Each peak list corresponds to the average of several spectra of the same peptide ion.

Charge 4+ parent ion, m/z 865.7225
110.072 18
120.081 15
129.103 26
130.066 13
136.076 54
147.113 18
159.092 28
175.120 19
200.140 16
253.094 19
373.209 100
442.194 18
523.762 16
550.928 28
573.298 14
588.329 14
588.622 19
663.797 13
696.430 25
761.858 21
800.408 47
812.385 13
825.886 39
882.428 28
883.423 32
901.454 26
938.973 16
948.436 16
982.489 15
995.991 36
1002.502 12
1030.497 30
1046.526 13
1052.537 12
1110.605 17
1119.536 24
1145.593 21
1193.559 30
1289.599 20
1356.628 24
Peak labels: H immonium (110.072), y1-H2O (129.103), y2-NH3^2 (130.066), y1 (147.113), W immonium (159.092), y3 (373.209), y6 (696.430), y10 (1110.605)
Best candidate: VAPGMRPRAGWLQGHPQAVLAGVDGELPLIPEK
Certainty: low, 60%
Could also be: none

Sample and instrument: Sample organism: Escherichia coli. Spectra were acquired by HCD fragmentation.